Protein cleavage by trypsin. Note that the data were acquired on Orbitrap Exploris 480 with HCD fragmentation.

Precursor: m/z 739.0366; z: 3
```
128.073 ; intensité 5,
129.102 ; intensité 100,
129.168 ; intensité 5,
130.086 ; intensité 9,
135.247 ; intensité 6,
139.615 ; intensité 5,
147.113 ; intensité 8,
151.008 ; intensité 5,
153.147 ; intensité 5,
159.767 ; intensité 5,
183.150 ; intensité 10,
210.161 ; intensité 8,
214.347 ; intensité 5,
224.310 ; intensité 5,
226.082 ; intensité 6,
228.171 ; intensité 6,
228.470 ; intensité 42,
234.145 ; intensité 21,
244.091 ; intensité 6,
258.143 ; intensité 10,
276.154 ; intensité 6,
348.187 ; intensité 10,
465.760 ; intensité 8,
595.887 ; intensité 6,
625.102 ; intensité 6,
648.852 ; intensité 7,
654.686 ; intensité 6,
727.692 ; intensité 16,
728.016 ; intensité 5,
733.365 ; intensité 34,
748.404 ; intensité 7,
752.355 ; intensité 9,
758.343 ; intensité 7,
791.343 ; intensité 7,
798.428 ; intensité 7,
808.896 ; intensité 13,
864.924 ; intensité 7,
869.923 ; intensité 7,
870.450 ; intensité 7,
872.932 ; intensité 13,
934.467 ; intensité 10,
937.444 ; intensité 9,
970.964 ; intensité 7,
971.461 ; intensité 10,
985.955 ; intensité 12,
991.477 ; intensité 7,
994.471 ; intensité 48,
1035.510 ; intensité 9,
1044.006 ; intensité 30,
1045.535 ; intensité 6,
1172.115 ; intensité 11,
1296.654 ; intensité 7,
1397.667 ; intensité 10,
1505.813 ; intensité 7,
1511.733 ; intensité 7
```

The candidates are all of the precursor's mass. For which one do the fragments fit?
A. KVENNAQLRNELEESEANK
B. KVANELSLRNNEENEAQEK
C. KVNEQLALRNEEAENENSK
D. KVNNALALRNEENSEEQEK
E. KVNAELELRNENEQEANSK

KVNEQLALRNEEAENENSK, listed as C. Totals of matched b and y ions: 6 for A, 5 for B, 15 for C, 6 for D and 10 for E.

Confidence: firm, 99%
Marked peaks: 147.113: y1 | 234.145: y2 | 348.187: y3 | 791.343: y7 | 752.355: y13^2 | 808.896: y14^2 | 872.932: y15^2 | 937.444: y16^2 | 994.471: y17^2 | 1044.006: y18^2 | 228.171: b2 | 748.404: b13^2 | 869.923: b15^2 | 934.467: b16^2 | 991.477: b17^2 | 129.102: y1-H2O | 130.086: y1-NH3 | 985.955: y17-NH3^2 | 1035.510: y18-NH3^2 | 210.161: b2-H2O | 733.365: prec-NH3^3 | 226.082: int(NE-H2O) | 244.091: int(NE)